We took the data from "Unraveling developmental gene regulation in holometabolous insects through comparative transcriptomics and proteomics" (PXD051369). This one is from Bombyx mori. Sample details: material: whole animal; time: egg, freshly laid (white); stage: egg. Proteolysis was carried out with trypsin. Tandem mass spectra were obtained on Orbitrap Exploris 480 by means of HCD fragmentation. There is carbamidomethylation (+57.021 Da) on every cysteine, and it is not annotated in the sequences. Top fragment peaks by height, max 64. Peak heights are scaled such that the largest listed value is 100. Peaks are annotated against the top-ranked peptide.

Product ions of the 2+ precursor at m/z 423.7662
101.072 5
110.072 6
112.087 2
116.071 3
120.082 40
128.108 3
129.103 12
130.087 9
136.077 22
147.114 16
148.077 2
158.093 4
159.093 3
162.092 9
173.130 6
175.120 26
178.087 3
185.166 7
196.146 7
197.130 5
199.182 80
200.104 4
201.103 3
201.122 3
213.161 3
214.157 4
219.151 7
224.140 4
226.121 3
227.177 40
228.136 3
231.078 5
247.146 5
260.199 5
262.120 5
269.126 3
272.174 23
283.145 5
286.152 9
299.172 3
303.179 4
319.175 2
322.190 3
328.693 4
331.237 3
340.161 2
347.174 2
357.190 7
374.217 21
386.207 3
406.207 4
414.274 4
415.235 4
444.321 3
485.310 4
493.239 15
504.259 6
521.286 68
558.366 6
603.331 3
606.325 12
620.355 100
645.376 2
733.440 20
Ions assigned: {"175.12": "y1 +R", "303.18": "y2 +Q", "374.22": "y3 +A", "521.29": "y4 +F", "620.36": "y5 +V", "733.44": "y6 +L", "227.18": "b2 +LL", "158.09": "y1-17", "286.15": "y2-17", "357.19": "y3-17", "504.26": "y4-17", "603.33": "y5-17", "199.18": "a2", "185.17": "internal-LV-28", "200.10": "internal-AQ", "213.16": "internal-LV", "219.15": "internal-VF-28", "247.15": "internal-VF", "347.17": "internal-FAQ", "101.07": "immonium Q", "112.09": "immonium R-17", "120.08": "immonium F"}
Top candidate: LLVFAQR
Confidence in the match: almost certain
Alternatives: -